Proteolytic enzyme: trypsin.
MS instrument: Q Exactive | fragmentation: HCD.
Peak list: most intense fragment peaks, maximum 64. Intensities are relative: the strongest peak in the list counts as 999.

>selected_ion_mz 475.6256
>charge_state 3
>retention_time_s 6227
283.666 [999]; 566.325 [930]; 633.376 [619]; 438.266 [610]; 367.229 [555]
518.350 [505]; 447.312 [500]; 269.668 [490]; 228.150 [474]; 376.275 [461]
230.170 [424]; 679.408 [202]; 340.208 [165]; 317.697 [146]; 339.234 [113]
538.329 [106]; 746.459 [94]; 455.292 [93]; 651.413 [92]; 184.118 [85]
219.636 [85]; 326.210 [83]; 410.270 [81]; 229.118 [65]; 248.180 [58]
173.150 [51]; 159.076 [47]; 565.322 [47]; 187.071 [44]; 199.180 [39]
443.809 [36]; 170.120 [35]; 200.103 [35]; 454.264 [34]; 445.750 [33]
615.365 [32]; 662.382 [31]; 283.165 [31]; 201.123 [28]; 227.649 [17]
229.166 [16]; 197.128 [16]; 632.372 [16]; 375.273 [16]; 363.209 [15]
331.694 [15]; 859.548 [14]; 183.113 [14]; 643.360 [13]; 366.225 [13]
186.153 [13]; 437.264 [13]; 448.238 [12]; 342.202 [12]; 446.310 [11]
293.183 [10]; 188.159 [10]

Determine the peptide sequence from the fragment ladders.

The precursor is at m/z 475.6256, its charge is 3+, and its neutral mass is 1423.855 Da.

y-ion ladder, read starting at the C-terminus, from H2O plus a proton (19.018):
y1 376.275: +357.257 = K(+229.16)
y2 447.312: +71.037 = A
y3 518.350: +71.038 = A
y4 633.376: +115.026 = D
y5 746.459: +113.083 = L/I
y6 859.548: +113.089 = L/I
Mass difference, last y ion to MH+: 565.31 = a stretch that the mass alone does not identify

The b-ion series, read from the N-terminus, with a start of 1.007 (one proton):
b1 367.229: +366.222 = H with the terminal +229.16
b2 438.266: +71.037 = A
b3 566.325: +128.059 = Q
b4 679.408: +113.083 = L/I

So the match is [+229.1629]-HAQLLDAAK[+229.1629], and its mass works out to 1423.855 Da. The steps do not tell L from I, so the letters chosen there are not shown by the ladders.

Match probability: 99%
Annotation: 159.076 = int. DA-CO, 184.118 = b1^2+, 187.071 = int. DA, 200.103 = int. AQ, 201.123 = int. LD-CO, 219.636 = b2^2+, 229.118 = int. LD, 230.170 = intact tag, 283.666 = b3^2+, 331.694 = b4-NH3^2+, 339.234 = a1, 340.208 = b4^2+, 342.202 = int. LLD, 367.229 = b1, 376.275 = y1, 410.270 = a2, 438.266 = b2, 445.750 = b6-NH3^2+, 447.312 = y2, 454.264 = b6^2+, 518.350 = y3, 538.329 = a3, 566.325 = b3, 615.365 = y4-H2O, 633.376 = y4, 651.413 = a4, 662.382 = b4-NH3, 679.408 = b4, 746.459 = y5, 859.548 = y6